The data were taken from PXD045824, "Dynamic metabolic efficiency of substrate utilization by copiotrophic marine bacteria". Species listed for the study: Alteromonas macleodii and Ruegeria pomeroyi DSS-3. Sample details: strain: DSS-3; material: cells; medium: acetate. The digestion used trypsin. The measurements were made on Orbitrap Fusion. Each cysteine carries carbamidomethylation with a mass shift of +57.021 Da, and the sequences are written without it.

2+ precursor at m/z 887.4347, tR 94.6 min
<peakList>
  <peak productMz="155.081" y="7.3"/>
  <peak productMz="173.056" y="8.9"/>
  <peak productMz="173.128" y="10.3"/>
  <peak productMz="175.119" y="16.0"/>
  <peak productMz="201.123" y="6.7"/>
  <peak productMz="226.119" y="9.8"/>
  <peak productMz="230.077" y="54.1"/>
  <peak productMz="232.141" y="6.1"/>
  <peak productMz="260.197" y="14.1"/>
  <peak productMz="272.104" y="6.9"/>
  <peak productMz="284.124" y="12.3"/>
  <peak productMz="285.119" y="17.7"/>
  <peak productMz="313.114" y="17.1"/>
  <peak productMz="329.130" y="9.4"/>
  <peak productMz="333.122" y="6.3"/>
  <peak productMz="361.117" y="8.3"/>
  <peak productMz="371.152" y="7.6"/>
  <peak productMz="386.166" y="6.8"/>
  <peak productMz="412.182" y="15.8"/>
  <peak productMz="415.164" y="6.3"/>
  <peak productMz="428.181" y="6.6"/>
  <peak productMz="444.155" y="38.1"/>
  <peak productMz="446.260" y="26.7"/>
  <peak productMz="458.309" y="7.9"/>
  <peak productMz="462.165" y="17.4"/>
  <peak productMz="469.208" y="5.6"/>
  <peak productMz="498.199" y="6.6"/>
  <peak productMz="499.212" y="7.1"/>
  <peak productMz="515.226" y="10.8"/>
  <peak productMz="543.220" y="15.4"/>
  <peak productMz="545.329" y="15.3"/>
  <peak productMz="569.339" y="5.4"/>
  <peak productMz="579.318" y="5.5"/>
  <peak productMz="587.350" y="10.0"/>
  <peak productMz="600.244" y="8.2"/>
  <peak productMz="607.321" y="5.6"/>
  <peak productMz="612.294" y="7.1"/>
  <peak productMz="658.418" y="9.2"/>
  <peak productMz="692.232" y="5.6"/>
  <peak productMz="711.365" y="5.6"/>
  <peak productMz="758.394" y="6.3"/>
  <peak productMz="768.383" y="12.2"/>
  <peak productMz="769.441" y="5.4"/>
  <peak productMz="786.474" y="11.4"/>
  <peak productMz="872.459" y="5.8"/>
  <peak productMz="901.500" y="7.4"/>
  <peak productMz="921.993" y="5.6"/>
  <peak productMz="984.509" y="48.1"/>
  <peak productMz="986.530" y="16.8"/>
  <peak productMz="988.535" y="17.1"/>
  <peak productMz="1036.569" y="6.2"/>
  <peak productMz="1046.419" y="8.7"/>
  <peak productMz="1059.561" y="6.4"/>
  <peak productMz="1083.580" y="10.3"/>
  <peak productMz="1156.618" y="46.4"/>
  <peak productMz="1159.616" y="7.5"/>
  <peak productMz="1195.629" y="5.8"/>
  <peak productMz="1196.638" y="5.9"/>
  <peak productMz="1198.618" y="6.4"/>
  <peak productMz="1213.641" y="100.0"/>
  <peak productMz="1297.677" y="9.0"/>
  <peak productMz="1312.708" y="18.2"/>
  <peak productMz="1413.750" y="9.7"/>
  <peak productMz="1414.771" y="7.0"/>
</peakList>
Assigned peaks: y2 (260.197); y4 (446.260); y5 (545.329); y6 (658.418); y7 (786.474); y8 (901.500); y9 (988.535); y10 (1059.561); y11 (1156.618); y12 (1213.641); y12++ (607.321); y13 (1312.708); y14 (1413.750); b2 (173.056); b3 (230.077); b4 (361.117); b5 (462.165); y7-NH3 (769.441); y12-H2O (1195.629); b5-H2O (444.155); b6-H2O (543.220); b7-H2O (600.244); a4 (333.122); int(GP) (155.081); int(TV-CO) (173.128); int(TV) (201.123); int(GPA) (226.119); int(PASDQ) (499.212); int(PASDQL) (612.294); y12-H2O iso1 (1196.638)
What it could be:
#1 DGGMTVGPASDQLVGELK, firm, 99%
Modifications: none | Elemental formula: C74H124N20O28S | Calculated mass: 1772.8615 Da | Mass error: -3.7 ppm | Bond coverage: 14 of 17 | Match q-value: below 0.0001 | Protein's organism: Ruegeria pomeroyi | Neutral mass: 1772.855 Da